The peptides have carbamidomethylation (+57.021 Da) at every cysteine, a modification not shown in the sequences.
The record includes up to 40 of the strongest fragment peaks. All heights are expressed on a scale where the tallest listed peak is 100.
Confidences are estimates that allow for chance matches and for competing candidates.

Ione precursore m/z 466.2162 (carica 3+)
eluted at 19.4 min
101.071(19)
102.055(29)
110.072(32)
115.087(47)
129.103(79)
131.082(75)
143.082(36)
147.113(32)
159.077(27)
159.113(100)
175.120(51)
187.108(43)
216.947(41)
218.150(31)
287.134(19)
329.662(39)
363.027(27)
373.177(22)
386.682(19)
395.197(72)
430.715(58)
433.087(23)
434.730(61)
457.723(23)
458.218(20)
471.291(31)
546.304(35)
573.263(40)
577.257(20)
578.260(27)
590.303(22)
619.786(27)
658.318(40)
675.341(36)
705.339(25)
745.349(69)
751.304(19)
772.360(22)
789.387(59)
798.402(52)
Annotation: 102.055 (E immonium), 110.072 (H immonium), 129.103 (y1-H2O), 131.082 (a2), 147.113 (y1), 159.077 (b2), 619.786 (y12(2+)), 798.402 (y8)
Leading candidate: SASSEHPPGPSESK, probability 0.60

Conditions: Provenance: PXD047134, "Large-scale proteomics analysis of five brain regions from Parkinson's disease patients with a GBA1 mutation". In terms of species, the sample is from Homo sapiens. Non-targeted proteomics of post-mortem brain tissue from Parkinson's disease patients with a GBA1 mutation, idiopathic Parkinson's disease patients and matched controls. The study asks how protein levels and pathways differ between these groups across five brain regions. Conditions of this sample: material: brain tissue; clinical group: idiopathic Parkinson's disease. Peptides were produced with trypsin as the protease. Instrument: Q Exactive HF, HCD.